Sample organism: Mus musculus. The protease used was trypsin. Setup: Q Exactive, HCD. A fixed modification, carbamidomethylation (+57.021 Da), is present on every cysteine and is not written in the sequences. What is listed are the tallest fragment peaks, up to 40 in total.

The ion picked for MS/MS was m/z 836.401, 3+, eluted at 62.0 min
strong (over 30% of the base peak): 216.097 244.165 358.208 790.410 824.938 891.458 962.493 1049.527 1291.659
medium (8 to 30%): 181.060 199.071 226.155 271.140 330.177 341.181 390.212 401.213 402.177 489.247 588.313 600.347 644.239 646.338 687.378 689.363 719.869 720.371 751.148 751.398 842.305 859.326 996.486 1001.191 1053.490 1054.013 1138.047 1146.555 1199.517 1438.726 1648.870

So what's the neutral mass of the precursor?
That works out to 2506.181 Da: (m/z − 1.00728) × 3.

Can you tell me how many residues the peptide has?
Length: 21 residues.

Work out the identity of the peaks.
{"y2": 244.165, "y3": 358.208, "y4": 489.247, "y5": 588.313, "y6": 689.363, "y7": 790.410, "y8": 891.458, "y9": 962.493, "y10": 1049.527, "y11": 1291.659, "y11++": 646.338, "y12": 1438.726, "y12++": 719.869, "y14": 1648.870, "y14++": 824.938, "y17++": 996.486, "y19++": 1146.555, "b2": 216.097, "b3": 402.177, "b7": 859.326, "y2-H2O": 226.155, "y3-NH3": 341.181, "y19-NH3++": 1138.047, "b2-NH3": 199.071, "b7-NH3": 842.305, "b10-NH3": 1199.517, "int(K(gg)S)": 330.177, "int(FK(gg))": 390.212, "int(K(gg)SA)": 401.213, "int(PLFK(gg))": 600.347, "int(PLFK(gg)S)": 687.378, "y12++ isotope": 720.371}

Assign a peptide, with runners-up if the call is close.
SQWNNDNPLFK(gg)SATTTVMNPK
Confidence in the match: 0.99

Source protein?
Integrin beta-2 (Itgb2, P11835), residues 747 to 767.